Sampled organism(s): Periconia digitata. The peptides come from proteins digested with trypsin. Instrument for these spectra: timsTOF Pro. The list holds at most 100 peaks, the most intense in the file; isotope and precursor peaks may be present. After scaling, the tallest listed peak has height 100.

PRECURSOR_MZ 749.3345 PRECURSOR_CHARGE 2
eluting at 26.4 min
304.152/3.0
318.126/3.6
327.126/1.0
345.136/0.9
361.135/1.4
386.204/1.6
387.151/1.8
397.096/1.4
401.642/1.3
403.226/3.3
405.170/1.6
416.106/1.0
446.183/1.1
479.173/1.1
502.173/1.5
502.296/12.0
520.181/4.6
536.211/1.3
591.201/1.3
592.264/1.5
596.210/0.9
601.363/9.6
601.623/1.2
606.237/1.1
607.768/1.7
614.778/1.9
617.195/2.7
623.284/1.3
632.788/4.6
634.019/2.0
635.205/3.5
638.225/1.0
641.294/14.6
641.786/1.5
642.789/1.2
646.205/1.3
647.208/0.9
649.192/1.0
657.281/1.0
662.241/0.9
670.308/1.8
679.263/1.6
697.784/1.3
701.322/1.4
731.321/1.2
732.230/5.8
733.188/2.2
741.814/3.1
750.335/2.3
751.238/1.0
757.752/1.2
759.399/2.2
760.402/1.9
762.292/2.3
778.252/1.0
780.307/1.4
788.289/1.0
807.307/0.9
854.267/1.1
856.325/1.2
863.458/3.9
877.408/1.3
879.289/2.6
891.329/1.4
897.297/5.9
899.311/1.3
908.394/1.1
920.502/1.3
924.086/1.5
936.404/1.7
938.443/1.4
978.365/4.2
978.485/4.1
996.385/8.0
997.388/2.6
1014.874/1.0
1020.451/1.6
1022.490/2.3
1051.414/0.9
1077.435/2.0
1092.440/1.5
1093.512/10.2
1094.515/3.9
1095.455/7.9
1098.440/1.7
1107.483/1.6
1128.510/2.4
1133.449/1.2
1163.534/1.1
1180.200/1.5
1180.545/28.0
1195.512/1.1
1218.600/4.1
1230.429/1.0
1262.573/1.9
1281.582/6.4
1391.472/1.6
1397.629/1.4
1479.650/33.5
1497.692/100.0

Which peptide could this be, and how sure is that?
1) TDTSDDDFVVVER | firm

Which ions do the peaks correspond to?
318.126 (b3) | 386.204 (y3-NH3) | 387.151 (b4-H2O) | 403.226 (y3) | 502.173 (b5-H2O) | 502.296 (y4) | 520.181 (b5) | 601.363 (y5) | 617.195 (b6-H2O) | 632.788 (y11-NH3²⁺) | 635.205 (b6) | 641.294 (y11²⁺) | 732.230 (b7-H2O) | 863.458 (y7) | 879.289 (b8-H2O) | 897.297 (b8) | 978.365 (b9-H2O) | 978.485 (y8) | 996.385 (b9) | 997.388 (b9 isotope) | 1077.435 (b10-H2O) | 1093.512 (y9) | 1094.515 (y9 isotope) | 1095.455 (b10) | 1163.534 (y10-NH3) | 1180.545 (y10) | 1281.582 (y11)

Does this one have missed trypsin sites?
No.

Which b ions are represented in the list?
b3, b5, b6, b8, b9 and b10.

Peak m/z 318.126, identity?
Assignment for m/z 318.126: b3, i.e. the first 3 residues (TDT), charge 1+.

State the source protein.
Macro domain-containing protein (PDIGIT_LOCUS190, A0A9W4U0H0), residues 286 to 298.